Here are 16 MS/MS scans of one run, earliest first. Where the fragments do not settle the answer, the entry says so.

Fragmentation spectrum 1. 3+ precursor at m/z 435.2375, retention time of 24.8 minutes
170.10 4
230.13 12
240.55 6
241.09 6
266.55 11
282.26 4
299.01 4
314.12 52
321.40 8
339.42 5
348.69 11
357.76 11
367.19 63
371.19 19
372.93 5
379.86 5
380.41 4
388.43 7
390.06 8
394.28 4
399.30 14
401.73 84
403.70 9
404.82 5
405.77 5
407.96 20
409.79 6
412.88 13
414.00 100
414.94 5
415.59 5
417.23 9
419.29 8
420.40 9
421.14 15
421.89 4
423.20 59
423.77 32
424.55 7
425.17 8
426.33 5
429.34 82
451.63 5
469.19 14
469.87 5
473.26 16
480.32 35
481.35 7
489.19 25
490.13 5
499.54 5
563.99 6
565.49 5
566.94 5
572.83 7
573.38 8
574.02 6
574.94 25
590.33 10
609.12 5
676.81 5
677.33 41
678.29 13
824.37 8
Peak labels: b3^2+ 314.12 | b4-H2O^2+ 348.69 | b4^2+ 357.76 | b1 367.19 | y3-NH3 371.19 | b5-H2O^2+ 399.30 | y7-H2O^2+ 403.70 | y7^2+ 412.88 | p-H2O^3+ 429.34 | y8^2+ 469.19 | b2 480.32 | b2 13C 481.35 | y4 489.19 | y4 13C 490.13 | y5 590.33 | y6 677.33 | y6 13C 678.29 | y7 824.37
Best hit: (+229.16)-HIM(+15.99)STTNVR
Estimated confidence: near certain
Next best: none
Backbone bonds with an ion: 5 of 8
Organism: Mus musculus
Precursor neutral mass: 1302.691 Da

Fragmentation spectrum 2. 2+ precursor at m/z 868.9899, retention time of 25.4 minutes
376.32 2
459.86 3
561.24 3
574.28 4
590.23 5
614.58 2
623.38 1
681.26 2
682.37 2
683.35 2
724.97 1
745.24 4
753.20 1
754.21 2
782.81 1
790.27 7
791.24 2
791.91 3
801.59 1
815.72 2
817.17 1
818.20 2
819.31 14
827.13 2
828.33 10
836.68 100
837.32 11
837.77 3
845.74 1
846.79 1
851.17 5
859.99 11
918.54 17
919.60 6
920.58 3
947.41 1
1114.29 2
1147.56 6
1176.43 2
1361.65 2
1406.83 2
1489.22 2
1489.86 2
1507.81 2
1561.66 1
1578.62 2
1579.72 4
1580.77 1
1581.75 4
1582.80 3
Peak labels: y6^2+ 574.28 | b4 590.23 | b6 819.31 | p-H2O^2+ 859.99 | y4 918.54 | y4 13C 919.60 | y6 1147.56 | b9 1361.65 | y9 1406.83
Best hit: (+229.16)-TSGDNDGQK(+229.16)K(+229.16)
Estimated confidence: very likely
Next best: none
Backbone bonds with an ion: 4 of 9
Precursor neutral mass: 1735.965 Da

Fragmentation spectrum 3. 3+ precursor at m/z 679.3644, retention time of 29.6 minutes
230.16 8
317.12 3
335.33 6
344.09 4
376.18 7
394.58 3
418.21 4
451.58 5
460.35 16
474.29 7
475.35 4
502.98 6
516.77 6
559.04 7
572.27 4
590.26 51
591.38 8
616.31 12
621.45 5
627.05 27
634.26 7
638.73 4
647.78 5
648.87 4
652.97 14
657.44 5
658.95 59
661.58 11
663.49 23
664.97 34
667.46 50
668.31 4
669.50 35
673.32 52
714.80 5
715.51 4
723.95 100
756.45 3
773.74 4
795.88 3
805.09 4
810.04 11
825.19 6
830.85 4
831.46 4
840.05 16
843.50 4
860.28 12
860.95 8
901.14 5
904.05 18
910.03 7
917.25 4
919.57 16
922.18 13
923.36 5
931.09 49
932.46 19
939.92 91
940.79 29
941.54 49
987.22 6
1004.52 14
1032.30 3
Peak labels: b1 317.12 | y1 376.18 | b2 418.21 | b7^2+ 460.35 | y8^2+ 502.98 | b8^2+ 516.77 | b4 590.26 | b4 13C 591.38 | y10^2+ 616.31 | p-H2O^3+ 673.32 | y12^2+ 723.95 | y5-NH3 756.45 | y14^2+ 810.04 | b15^2+ 830.85 | y6-NH3 843.50 | y6 or y15^2+ 860.28 | b7 919.57 | y8 1004.52
Best hit: (+229.16)-STGDSQNLGSSSPGRK(+229.16)
Estimated confidence: near certain
Next best: none
Backbone bonds with an ion: 7 of 15
Organism: Mus musculus
Precursor neutral mass: 2035.071 Da

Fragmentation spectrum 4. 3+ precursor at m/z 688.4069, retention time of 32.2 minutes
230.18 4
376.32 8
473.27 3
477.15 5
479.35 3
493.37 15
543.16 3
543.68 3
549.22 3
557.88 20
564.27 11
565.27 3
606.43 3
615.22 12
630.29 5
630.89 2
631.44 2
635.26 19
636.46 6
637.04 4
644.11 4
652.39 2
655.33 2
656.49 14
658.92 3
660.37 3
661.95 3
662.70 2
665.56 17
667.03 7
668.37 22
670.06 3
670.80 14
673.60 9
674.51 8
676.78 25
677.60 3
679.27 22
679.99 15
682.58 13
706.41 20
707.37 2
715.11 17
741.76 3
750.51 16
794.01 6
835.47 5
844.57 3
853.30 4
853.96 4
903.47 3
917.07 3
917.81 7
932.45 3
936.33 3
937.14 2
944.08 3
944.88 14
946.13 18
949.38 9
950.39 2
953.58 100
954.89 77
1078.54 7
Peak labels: y1 376.32 | b4^2+ 493.37 | b5^2+ 557.88 | y3 564.27 | y3 13C 565.27 | b6^2+ 615.22 | y4 635.26 | y4 13C 636.46 | b7-NH3^2+ or b7-H2O^2+ 670.80 | b7^2+ 679.27 | p-H2O^3+ 682.58 | y5 706.41 | y5 13C 707.37 | b8^2+ 715.11 | b9^2+ 750.51 | b10^2+ 794.01 | b11^2+ 844.57 | y7 949.38 | y7 13C 950.39 | y8 1078.54
Best hit: (+229.16)-RK(+229.16)LEENEAASTK(+229.16)
Estimated confidence: near certain
Next best: none
Backbone bonds with an ion: 8 of 11
Organism: Mus musculus
Precursor neutral mass: 2062.199 Da

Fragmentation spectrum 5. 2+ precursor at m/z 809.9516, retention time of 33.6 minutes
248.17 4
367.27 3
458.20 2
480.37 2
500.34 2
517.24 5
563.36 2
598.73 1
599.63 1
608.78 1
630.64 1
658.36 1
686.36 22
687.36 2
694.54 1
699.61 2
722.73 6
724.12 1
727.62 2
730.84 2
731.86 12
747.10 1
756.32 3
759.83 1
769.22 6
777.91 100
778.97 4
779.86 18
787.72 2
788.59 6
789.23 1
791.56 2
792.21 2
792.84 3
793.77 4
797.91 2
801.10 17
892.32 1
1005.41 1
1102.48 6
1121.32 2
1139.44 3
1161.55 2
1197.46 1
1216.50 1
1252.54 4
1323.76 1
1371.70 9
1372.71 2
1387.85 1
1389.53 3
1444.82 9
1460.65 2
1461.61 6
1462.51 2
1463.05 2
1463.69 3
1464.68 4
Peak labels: y4 458.20 | p-H2O^2+ 801.10 | b9 1444.82
Best hit: (+229.16)-EM(+15.99)ANLK(+229.16)PEGR
Estimated confidence: very likely
Next best: none
Backbone bonds with an ion: 2 of 9
Organism: Mus musculus
Precursor neutral mass: 1617.889 Da

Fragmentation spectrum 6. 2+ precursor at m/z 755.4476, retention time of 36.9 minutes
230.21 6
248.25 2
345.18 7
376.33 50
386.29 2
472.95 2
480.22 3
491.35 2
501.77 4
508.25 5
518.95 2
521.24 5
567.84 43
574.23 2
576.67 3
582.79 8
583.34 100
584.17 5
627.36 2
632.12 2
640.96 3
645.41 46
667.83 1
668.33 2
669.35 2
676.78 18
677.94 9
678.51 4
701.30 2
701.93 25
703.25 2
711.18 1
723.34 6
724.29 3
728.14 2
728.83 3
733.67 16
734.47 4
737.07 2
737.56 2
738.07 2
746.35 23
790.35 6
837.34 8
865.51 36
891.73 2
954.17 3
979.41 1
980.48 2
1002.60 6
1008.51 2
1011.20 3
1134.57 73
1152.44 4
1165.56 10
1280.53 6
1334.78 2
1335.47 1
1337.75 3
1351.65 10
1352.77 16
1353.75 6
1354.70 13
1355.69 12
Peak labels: b1 345.18 | y1 376.33 | a2 480.22 | b2 508.25 | b6^2+ 567.84 | y6^2+ 583.34 | y4-H2O 627.36 | y4 645.41 | p-H2O^2+ 746.35 | b3 865.51 | b6 1134.57 | y6 1165.56
Best hit: (+229.16)-DYK(+229.16)PGDK(+229.16)
Estimated confidence: very likely
Next best: none
Backbone bonds with an ion: 4 of 6
Organism: Mus musculus
Precursor neutral mass: 1508.881 Da

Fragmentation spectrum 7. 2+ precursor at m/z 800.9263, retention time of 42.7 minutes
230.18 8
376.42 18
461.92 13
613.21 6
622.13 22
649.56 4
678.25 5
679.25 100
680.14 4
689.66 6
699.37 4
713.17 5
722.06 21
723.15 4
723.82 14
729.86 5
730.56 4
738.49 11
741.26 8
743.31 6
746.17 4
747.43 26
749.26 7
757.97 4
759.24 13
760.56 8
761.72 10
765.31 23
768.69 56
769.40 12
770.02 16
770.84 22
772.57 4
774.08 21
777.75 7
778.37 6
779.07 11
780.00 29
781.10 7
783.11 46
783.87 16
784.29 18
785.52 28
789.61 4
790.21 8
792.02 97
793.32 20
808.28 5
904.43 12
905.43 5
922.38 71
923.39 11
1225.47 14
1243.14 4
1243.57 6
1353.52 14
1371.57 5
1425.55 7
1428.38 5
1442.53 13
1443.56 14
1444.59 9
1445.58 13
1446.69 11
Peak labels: y1 376.42 | y6^2+ 461.92 | b9^2+ 613.21 | b4 679.25 | b4 13C 680.14 | b5-H2O 790.21 | p-H2O^2+ 792.02 | y5 793.32 | b5 808.28 | y6-H2O 904.43 | y6 922.38 | y6 13C 923.39 | b9 1225.47
Best hit: (+229.16)-GNYDEGFGRK(+229.16)
Estimated confidence: very likely
Next best: none
Backbone bonds with an ion: 3 of 9
Organism: Mus musculus
Precursor neutral mass: 1599.838 Da

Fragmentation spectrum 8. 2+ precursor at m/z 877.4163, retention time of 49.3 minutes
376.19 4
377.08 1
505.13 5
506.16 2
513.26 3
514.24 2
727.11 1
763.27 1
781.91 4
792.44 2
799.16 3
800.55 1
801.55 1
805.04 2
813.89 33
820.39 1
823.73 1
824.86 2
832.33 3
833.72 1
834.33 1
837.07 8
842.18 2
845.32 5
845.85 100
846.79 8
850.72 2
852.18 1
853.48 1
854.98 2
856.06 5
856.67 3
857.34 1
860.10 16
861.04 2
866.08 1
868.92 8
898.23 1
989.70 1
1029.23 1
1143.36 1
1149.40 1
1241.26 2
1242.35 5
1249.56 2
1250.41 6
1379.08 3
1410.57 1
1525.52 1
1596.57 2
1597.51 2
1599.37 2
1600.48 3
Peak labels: y1 376.19 | y1 13C 377.08 | b2 505.13 | b2 13C 506.16 | y2 513.26 | y2 13C 514.24
Best hit: (+229.16)-C(+57.02)DTC(+57.02)MMNVHK(+229.16)
Estimated confidence: very likely
Next best: none
Backbone bonds with an ion: 3 of 9
Organism: Mus musculus
Precursor neutral mass: 1752.818 Da

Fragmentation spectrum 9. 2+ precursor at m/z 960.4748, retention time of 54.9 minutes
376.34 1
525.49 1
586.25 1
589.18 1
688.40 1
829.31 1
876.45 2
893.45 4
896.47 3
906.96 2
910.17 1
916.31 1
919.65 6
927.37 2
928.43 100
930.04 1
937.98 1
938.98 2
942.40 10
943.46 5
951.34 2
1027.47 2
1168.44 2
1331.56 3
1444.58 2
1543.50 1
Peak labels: y1 376.34 | y5 893.45 | p-H2O^2+ 951.34 | b6 1027.47 | y8 1331.56
Best hit: (+229.16)-M(+15.99)VIYC(+57.02)DQTC(+57.02)QK(+229.16)
Estimated confidence: very likely
Next best: none
Backbone bonds with an ion: 3 of 10
Organism: Mus musculus
Precursor neutral mass: 1918.935 Da

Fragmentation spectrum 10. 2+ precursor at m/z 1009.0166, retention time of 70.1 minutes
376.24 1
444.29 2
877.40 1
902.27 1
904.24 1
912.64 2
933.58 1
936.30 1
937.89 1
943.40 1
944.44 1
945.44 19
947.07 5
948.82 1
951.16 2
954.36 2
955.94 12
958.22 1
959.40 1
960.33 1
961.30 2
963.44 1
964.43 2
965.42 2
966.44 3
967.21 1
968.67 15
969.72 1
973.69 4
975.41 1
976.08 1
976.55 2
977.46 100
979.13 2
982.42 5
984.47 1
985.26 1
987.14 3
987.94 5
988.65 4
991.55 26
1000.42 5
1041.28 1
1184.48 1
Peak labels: b2 444.29
Best hit: (+229.16)-VDENM(+15.99)AASTYSLNK(+229.16)
Estimated confidence: very likely
Next best: none
Backbone bonds with an ion: 1 of 13
Organism: Mus musculus
Precursor neutral mass: 2016.019 Da

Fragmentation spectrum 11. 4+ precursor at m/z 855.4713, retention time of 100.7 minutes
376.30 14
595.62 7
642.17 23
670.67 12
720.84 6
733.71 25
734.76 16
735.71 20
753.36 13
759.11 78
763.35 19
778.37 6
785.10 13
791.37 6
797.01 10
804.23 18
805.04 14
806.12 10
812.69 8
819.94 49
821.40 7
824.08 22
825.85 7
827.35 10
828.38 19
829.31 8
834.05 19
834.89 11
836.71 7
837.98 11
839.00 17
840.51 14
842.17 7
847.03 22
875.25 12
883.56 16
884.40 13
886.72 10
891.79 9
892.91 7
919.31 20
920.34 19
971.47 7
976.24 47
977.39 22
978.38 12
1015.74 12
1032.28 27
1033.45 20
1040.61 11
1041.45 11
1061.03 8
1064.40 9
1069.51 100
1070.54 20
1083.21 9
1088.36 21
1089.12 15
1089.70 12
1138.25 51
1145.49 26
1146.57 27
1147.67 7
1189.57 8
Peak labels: y1 376.30 | y6^2+ 595.62 | y16^3+ 759.11 | b5 or b13^2+ 763.35 | y10^2+ or b6 819.94 | b14^2+ 827.35 | y11^2+ 883.56 | b15^2+ 891.79 | b7 919.31 | y13^2+ 976.24 | b8 1032.28 | b8 13C 1033.45 | y14^2+ 1040.61 | y15^2+ 1069.51 | b9 1145.49 | y6 1189.57
Best hit: (+229.16)-TSESEGVLLHGEGQQGDYITLELK(+229.16)K(+229.16)
Estimated confidence: near certain
Next best: none
Backbone bonds with an ion: 10 of 24
Organism: Mus musculus
Precursor neutral mass: 3417.856 Da

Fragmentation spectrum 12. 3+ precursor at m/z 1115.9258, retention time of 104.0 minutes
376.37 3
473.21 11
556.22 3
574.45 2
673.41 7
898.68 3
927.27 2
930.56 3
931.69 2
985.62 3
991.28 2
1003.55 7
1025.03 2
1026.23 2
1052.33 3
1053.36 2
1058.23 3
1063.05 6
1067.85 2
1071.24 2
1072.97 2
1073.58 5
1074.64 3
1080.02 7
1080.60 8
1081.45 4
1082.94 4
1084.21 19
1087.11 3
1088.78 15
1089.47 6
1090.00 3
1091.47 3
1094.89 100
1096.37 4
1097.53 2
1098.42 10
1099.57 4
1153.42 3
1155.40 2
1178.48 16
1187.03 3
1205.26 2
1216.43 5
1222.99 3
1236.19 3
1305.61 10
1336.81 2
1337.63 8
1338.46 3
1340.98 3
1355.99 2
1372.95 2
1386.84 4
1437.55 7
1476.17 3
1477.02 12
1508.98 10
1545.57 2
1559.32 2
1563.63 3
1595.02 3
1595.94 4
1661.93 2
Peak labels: y1 376.37 | y2 473.21 | y3 574.45 | y4 673.41 | b18^2+ 1072.97 | y8 1088.78 | y20^2+ 1178.48 | b23^2+ 1337.63 | b26-H2O^2+ 1477.02
Best hit: (+229.16)-TPM(+15.99)LSTDVSTAREPEIGNLNVSDVTPK(+229.16)
Estimated confidence: very likely
Next best: none
Backbone bonds with an ion: 7 of 26
Organism: Mus musculus
Precursor neutral mass: 3344.756 Da

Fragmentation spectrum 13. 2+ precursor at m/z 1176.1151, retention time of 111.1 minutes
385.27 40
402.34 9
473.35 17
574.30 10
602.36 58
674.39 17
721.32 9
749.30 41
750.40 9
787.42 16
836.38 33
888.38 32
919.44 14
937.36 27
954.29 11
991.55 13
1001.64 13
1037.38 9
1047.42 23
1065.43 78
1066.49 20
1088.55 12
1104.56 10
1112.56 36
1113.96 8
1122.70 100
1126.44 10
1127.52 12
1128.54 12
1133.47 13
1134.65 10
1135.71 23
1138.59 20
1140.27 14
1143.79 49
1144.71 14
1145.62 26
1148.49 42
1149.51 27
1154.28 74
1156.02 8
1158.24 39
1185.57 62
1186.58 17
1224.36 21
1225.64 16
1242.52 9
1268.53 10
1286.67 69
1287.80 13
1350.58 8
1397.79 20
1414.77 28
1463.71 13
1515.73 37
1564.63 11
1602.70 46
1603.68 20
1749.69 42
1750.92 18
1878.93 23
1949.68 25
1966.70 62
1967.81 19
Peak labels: y3 385.27 | b2 402.34 | b3 473.35 | a4 574.30 | b4 602.36 | y6 674.39 | a5 721.32 | b5 749.30 | b5 13C 750.40 | y7 787.42 | b6 836.38 | y8 888.38 | b7-H2O 919.44 | b7 937.36 | y9 1001.64 | a8 1037.38 | b8-H2O 1047.42 | b8 1065.43 | b8 13C 1066.49 | y10 1088.55 | a9 1138.59 | b9-H2O 1148.49 | y11 1185.57 | y11 13C 1186.58 | y12-H2O 1268.53 | y12 1286.67 | y12 13C 1287.80 | b11 1350.58 | y13 1414.77 | b12 1463.71 | y14 1515.73 | b13 1564.63 | y15 1602.70 | y15 13C 1603.68 | y16 1749.69 | y17 1878.93 | y18 or b17-NH3 1949.68 | b17 1966.70 | b17 13C 1967.81
Best hit: (+229.16)-ATAEFSTQTPSLTLSSDIPR
Estimated confidence: near certain
Next best: none
Backbone bonds with an ion: 14 of 19
Organism: Mus musculus
Precursor neutral mass: 2350.216 Da

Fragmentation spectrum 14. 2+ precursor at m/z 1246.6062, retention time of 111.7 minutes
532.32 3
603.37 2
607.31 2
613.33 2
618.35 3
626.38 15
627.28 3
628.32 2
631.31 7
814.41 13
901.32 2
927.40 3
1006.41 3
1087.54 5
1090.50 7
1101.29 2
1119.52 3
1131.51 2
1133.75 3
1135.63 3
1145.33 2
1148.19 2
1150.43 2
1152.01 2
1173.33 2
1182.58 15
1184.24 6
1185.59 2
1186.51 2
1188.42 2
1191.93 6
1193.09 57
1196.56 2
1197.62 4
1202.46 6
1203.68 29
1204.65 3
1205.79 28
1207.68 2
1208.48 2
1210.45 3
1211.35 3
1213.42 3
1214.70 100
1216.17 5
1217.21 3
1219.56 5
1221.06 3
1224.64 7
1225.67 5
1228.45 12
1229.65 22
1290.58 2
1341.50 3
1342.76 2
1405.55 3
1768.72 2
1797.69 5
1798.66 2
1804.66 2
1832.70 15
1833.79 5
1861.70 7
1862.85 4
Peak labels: a4 603.37 | y4 607.31 | b4-H2O 613.33 | b4 631.31 | y6 901.32 | b8 1087.54 | b9 1202.46 | y9 1290.58 | y10 1405.55 | y14 1861.70 | y14 13C 1862.85
Best hit: (+229.16)-SQSVPMLDDEM(+15.99)LMYGSSK(+229.16)
Estimated confidence: likely
Next best: (+229.16)-SQSVPMLDDEMLM(+15.99)YGSSK(+229.16), long shot
Same sequence; the site is what is uncertain.
Organism: Mus musculus
Precursor neutral mass: 2491.198 Da

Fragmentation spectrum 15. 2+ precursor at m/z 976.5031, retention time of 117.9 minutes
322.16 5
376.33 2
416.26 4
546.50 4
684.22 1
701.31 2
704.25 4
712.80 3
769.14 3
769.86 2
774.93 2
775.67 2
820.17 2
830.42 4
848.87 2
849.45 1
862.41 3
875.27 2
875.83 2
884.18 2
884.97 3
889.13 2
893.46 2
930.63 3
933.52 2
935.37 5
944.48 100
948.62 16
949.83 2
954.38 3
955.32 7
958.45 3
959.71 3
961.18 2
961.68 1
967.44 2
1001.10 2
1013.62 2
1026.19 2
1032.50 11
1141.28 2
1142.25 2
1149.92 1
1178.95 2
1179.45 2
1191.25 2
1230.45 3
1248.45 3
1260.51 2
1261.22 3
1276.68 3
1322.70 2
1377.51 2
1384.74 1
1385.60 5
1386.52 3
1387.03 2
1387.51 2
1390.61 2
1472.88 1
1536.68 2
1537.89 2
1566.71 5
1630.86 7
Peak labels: y2 322.16 | b2 416.26 | y6 704.25 | b6 830.42 | y8 862.41 | y9-NH3 958.45 | p-H2O^2+ 967.44 | b10-H2O 1230.45 | y14 1536.68 | b14 1630.86
Best hit: (+229.16)-ADLTAEM(+15.99)ISAPLGDFR
Estimated confidence: very likely
Next best: none
Backbone bonds with an ion: 5 of 15
Organism: Mus musculus
Precursor neutral mass: 1950.992 Da

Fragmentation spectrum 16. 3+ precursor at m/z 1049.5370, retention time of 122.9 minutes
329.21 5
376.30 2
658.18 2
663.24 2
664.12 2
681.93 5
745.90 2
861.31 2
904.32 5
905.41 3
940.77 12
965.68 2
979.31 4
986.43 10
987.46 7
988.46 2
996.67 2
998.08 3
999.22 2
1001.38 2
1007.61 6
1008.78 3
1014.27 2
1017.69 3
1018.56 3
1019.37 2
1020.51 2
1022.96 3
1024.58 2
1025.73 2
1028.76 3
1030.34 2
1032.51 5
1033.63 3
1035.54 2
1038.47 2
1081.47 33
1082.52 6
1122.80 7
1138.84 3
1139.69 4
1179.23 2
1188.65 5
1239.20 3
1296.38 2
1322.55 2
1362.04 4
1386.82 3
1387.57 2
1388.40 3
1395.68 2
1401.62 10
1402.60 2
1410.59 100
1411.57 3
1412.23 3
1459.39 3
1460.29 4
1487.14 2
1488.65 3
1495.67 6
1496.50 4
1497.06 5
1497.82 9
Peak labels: b1 329.21 | y1 376.30 | y6 904.32 | y6 13C 905.41 | b7 or b15^2+ 986.43 | y15^2+ 1007.61 | y16^2+ 1081.47 | y17^2+ 1138.84 | y22-NH3^2+ 1401.62
Best hit: (+229.16)-VPMNTVDFGHVTEEWRDLQSAEK(+229.16)
Estimated confidence: near certain
Next best: none
Backbone bonds with an ion: 6 of 22
Organism: Mus musculus
Precursor neutral mass: 3145.589 Da

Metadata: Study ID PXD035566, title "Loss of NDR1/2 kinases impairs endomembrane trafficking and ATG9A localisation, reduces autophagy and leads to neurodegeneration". The specimen is from Mus musculus. Sample details: strain: C57BL/6J background; material: hippocampus; time: postnatal day 20; extract: total proteome (phospho-enrichment flow-through), high-pH reversed-phase fraction; tmt mix: 5 control and 5 Ndr1/2 double knockout hippocampi; fraction: high-pH fraction 4. The protein sample was treated with trypsin for digestion. MS instrument: Orbitrap Eclipse | fragmentation: CID. Low-resolution MS/MS; allow 0.5 m/z on fragment masses.